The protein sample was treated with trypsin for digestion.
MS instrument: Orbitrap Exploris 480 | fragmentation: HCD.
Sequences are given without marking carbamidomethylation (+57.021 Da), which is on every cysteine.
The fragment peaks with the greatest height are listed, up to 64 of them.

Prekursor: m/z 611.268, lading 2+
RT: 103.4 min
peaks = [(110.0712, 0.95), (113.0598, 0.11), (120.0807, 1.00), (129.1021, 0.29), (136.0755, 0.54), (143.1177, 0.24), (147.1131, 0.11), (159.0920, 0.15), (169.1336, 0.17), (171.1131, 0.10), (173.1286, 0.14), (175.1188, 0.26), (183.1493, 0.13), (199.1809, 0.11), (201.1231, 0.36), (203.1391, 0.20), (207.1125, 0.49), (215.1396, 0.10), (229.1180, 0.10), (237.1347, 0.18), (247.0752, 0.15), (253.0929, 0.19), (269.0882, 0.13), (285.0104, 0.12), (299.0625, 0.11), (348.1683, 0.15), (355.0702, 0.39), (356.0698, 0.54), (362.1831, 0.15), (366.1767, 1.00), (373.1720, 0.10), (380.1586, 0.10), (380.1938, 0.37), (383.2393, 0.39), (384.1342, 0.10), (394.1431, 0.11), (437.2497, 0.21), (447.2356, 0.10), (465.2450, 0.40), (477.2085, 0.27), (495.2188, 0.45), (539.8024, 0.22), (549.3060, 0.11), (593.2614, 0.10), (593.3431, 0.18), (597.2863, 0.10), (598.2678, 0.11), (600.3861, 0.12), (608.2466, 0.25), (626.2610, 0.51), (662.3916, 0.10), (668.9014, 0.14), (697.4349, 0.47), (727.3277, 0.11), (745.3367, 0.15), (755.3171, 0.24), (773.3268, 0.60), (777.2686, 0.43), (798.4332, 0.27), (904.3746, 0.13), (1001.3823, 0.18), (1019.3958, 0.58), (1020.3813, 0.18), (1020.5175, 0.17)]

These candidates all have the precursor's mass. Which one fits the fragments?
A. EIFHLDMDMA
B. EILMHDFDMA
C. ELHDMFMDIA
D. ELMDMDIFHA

C (ELHDMFMDIA). Series b and y, matched ions: 0 for A, 0 for B, 7 for C and 0 for D.

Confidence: 99%
Identified fragments: Imm-H (110.0712), Imm-F (120.0807), y2 (203.1391), a2 (215.1396), b3-H2O (362.1831), int. LHD (366.1767), b3 (380.1938), int. HDM (384.1342), int. DMF (394.1431), b4-H2O (477.2085), b4 (495.2188), a5 (598.2678), b5-H2O (608.2466), b5 (626.2610), a6 (745.3367), b6-H2O (755.3171), b6 (773.3268), b7 (904.3746), b8-H2O (1001.3823), b8 (1019.3958)